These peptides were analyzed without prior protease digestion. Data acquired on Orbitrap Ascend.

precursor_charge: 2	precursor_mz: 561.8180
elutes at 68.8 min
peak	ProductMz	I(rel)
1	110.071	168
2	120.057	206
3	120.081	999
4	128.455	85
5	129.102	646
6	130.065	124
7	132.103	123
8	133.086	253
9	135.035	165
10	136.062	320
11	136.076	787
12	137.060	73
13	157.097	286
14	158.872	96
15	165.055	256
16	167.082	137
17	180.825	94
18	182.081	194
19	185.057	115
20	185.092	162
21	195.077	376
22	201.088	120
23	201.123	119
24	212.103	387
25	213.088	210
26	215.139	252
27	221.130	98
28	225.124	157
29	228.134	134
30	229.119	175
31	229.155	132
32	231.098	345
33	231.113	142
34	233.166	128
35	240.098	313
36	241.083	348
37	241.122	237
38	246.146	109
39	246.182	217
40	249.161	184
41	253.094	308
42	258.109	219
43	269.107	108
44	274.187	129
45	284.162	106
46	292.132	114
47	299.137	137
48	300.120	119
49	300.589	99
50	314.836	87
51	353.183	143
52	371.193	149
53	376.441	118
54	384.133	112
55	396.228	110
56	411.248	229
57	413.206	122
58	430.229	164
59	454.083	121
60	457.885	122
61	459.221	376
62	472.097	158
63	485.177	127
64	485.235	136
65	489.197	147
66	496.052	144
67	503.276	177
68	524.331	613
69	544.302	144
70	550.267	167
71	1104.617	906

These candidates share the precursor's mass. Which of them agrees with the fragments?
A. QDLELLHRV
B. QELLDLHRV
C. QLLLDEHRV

Chosen: B (QELLDLHRV).

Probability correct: 99%
Labelled peaks: y2 274.19, y3 411.25, y4 524.33, b2 258.11, b3 371.19, b8(2+) 503.28, b2-H2O 240.10, b2-NH3 241.08, b3-H2O 353.18, imm(H) 110.07